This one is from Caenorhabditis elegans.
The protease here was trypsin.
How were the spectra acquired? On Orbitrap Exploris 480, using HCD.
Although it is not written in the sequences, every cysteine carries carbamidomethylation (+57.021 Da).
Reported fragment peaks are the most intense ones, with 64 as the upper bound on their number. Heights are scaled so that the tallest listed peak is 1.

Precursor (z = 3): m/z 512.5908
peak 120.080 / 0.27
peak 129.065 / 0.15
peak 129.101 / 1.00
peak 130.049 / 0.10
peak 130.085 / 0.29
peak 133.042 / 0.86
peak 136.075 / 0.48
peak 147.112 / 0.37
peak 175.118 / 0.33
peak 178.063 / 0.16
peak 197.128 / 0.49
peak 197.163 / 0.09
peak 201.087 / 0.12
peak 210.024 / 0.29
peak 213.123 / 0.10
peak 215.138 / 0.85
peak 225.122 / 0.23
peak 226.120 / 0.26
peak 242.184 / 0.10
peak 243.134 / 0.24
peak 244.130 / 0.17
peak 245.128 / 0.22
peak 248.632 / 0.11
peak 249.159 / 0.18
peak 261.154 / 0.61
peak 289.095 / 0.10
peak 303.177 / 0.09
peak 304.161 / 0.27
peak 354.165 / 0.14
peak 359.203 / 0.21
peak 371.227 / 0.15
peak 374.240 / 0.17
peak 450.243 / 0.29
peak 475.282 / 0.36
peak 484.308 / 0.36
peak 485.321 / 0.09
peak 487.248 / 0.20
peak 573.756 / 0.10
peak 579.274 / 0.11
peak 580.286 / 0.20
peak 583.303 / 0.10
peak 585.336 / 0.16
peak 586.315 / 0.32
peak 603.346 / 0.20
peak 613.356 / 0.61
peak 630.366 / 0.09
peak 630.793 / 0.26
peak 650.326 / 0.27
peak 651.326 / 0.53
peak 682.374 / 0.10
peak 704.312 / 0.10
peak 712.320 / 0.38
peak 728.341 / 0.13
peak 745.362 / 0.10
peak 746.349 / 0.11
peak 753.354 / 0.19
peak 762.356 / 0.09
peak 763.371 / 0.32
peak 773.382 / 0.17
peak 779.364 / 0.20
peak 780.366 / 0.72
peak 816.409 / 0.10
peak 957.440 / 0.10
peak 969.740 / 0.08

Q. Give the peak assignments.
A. {"y1-H2O": 129.101, "immonium C(cam)": 133.042, "b5": 613.356, "y2": 261.154, "y1": 147.112, "y4": 475.282, "b4": 484.308, "y5-NH3": 586.315, "y6": 763.371, "y1-NH3": 130.085, "y5": 603.346, "y2-NH3": 244.130, "y3": 374.240, "b6": 773.382, "y5-H2O": 585.336, "b3": 371.227, "y6-NH3": 746.349, "y6-H2O": 745.362, "b2": 242.184}

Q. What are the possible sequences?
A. KLELECCQTLNK
Posterior probability: 0.99

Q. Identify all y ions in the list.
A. y1, y2, y3, y4, y5 and y6.

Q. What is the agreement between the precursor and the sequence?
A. Against the calculated m/z of 512.5901, the error is +1.4 ppm.

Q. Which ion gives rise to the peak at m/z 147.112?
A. The peak at m/z 147.112 is assigned to y1, which represents the last residue (K), charge 1+.

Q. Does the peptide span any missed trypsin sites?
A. The sequence shows 1: after K1.